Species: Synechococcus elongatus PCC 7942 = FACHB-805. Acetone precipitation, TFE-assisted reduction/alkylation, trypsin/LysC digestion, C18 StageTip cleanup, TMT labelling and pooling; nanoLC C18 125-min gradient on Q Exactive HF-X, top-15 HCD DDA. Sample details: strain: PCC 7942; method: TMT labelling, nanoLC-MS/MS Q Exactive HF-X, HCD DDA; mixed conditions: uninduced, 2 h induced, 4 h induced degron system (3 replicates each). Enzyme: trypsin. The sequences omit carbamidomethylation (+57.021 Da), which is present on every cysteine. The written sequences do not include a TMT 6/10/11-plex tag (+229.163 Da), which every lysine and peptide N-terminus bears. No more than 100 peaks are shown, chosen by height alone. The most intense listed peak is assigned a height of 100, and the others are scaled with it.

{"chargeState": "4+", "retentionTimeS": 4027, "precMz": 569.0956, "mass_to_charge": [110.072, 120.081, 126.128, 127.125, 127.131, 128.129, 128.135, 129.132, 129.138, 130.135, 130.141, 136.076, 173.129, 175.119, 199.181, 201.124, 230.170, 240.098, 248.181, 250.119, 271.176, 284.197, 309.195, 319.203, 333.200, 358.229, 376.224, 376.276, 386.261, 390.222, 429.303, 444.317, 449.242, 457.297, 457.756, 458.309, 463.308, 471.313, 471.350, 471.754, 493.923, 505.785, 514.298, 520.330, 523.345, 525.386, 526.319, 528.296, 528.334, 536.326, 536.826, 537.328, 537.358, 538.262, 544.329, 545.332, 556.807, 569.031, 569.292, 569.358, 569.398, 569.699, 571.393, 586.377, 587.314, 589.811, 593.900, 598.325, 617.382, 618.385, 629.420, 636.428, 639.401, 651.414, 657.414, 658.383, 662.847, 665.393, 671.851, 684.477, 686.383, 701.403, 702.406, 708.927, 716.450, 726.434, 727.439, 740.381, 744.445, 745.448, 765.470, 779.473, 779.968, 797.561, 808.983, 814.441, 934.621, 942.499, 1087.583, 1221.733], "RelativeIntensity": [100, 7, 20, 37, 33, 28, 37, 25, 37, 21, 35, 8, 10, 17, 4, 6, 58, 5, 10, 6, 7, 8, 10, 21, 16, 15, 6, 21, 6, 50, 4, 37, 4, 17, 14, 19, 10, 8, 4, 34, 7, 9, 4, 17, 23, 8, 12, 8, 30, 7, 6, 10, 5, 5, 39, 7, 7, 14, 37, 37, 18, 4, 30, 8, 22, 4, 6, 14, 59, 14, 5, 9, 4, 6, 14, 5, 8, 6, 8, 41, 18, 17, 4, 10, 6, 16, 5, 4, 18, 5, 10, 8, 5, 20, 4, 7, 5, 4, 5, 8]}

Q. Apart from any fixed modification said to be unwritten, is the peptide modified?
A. No modifications to list.

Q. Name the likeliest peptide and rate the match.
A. AGVSISIDDLKVPGSK
Confidence in the match: confident
Competing matches: none close

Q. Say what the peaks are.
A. 617.382: y4, 230.170: intact tag, 544.329: b4, 127.125: reporter, 129.138: reporter, 128.135: reporter, 130.141: reporter, 127.131: reporter, 128.129: reporter, 129.132: reporter, 130.135: reporter, 376.276: y1, 126.128: reporter, 744.445: b6, 701.403: internal DDLK, 520.330: y3, 457.297: b3, 726.434: b6-H2O, 358.229: b2, 618.385: y4+i, 657.414: b5, 526.319: b4-H2O, 309.195: y4²⁺, 708.927: y9²⁺, 463.308: y2, 765.470: y10²⁺, 779.473: b11²⁺, 586.377: internal DLK, 545.332: b4+i, 716.450: y5, 593.900: y7²⁺, 651.414: y8²⁺, 537.358: y6²⁺, 779.968: b11²⁺+i, 1087.583: b9, 745.448: b6+i, 629.420: a5, 727.439: b6-H2O+i, 702.406: internal DDLK+i, 429.303: a3, 808.983: y11²⁺, 639.401: b5-H2O
Probably mixed in: QLGHNYIGTEHLLLGLIR [z=4] - 175.119: y1, 458.309: y4, 471.313: b2, 528.334: b3, 571.393: y5, 665.393: b4, 684.477: y6, 797.561: y7, 934.621: y8, 942.499: b6, 1221.733: y11